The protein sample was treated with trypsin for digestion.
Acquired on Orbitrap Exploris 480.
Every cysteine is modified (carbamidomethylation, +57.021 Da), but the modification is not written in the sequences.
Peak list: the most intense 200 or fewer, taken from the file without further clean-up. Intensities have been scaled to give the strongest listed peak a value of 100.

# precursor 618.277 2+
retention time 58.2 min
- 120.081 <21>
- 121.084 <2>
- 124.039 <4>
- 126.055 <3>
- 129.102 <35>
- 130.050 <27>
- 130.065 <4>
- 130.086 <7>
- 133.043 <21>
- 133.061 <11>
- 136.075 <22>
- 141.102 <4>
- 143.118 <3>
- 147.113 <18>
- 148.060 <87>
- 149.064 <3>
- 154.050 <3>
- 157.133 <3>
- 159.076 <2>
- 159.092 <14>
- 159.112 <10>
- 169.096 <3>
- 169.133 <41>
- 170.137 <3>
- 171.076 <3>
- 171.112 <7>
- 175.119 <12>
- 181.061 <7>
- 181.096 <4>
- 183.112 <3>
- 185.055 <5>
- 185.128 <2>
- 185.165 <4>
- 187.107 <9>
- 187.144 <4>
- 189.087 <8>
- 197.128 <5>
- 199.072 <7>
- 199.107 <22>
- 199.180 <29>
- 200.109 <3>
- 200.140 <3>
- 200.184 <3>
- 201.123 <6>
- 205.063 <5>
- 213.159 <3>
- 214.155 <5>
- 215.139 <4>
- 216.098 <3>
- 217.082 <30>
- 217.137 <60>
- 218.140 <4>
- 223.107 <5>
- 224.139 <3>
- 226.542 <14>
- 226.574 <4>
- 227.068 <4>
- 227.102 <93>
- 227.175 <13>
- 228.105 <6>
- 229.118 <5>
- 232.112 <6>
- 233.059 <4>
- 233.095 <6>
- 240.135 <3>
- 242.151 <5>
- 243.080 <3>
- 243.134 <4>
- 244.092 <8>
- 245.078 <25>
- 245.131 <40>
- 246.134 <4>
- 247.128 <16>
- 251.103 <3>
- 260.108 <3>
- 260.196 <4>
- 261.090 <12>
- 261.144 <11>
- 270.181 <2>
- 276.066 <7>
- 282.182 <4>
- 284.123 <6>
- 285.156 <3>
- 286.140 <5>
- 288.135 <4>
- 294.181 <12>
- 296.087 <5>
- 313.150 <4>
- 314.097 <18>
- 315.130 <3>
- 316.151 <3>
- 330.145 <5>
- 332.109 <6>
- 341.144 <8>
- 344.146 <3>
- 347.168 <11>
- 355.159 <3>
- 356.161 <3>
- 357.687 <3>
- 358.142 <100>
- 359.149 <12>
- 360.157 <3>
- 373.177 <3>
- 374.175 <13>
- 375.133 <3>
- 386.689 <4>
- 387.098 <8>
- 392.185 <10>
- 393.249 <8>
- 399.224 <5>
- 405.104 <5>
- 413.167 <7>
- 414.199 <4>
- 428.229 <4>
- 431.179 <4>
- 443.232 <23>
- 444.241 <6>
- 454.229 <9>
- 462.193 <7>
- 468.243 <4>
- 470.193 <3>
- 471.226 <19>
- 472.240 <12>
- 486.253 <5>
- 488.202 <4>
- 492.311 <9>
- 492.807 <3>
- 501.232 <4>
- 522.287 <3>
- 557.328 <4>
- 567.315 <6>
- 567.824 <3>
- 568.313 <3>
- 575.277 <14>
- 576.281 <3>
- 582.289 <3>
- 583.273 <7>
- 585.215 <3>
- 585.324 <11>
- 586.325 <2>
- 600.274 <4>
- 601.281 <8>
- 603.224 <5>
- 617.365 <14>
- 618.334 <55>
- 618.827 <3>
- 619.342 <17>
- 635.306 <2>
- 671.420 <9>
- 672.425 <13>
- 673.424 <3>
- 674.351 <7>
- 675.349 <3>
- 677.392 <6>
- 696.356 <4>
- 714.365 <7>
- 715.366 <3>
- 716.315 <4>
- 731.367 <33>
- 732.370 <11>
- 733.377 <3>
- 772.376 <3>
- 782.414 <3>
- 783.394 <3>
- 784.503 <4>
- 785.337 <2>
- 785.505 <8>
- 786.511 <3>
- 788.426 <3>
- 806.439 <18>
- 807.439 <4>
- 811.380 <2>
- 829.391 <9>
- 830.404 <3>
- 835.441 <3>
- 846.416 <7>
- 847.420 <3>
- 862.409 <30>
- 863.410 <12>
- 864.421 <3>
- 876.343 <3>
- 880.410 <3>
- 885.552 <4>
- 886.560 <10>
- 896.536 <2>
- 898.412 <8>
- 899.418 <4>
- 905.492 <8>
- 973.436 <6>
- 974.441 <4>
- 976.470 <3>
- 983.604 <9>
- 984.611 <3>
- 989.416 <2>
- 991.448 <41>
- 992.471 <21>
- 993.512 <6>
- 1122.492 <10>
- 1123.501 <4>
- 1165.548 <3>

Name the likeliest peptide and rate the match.
IIGDSVEDCVE [very strong]

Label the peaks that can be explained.
148.060 (y1), 247.128 (y2), 227.175 (b2), 399.224 (b4), 486.253 (b5), 585.324 (b6), 714.365 (b7), 829.391 (b8), 989.416 (b9), 130.050 (y1-H2O), 229.118 (y2-H2O), 468.243 (b5-H2O), 567.315 (b6-H2O), 696.356 (b7-H2O), 811.380 (b8-H2O), 199.180 (a2), 557.328 (a6), 133.043 (C(cam) immonium), 149.064 (y1 iso1), 200.184 (a2 iso1), 568.313 (b6-H2O iso1), 586.325 (b6 iso1), 715.366 (b7 iso1)